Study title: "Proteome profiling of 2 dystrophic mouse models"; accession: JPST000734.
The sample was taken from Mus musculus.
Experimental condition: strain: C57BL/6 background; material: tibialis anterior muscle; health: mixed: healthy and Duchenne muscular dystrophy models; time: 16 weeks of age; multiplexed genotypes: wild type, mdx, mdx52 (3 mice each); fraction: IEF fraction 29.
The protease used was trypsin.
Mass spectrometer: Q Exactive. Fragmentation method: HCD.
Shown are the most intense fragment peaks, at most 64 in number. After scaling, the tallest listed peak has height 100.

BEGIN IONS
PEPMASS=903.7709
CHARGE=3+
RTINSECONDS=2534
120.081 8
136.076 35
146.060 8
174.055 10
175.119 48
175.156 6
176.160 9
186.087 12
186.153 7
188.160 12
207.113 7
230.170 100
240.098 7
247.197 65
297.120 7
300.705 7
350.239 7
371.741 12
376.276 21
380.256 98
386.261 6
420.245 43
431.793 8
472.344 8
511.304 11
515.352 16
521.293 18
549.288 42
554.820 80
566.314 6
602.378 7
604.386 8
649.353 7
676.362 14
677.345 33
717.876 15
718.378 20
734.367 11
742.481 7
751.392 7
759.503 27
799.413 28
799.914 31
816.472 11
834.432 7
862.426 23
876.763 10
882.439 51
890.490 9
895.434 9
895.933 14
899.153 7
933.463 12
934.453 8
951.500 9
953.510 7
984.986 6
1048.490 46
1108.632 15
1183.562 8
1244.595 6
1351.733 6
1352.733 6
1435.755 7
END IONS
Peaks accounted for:
175.119: y1
759.503: y4
380.256: y4++
511.304: y6++
1108.632: y7
554.820: y7++
676.362: y10++
420.245: b1
549.288: b2
677.345: b3
734.367: b4
862.426: b5
933.463: b6
1048.490: b7
515.352: y2-NH3
742.481: y4-NH3
371.741: y4-NH3++
521.293: a2
649.353: a3
834.432: a5
882.439: precursor-CH4SO+++
186.087: internal QG
120.081: imm(F)
136.076: imm(Y)
230.170: cleaved tag
Proposed sequence: [TMT6plex]-W[Trp->Kynurenin]EQGQADYM[Oxidation]GADSFDNIK[TMT6plex]R
Est. probability: 90%
Modified residues: a TMT 6/10/11-plex tag on the N-terminus, oxidation to kynurenine on W1, oxidation on M9 and a TMT 6/10/11-plex tag on K18
Monoisotopic mass: 2708.2906 Da
Mass error: +0.1 ppm
Intensity explained: 64%
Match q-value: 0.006
Organism: Mus musculus
Observed mass: 2708.291 Da
Order not shown by the fragments: Y8-M9, G10-D12, F14-D15, N16-K18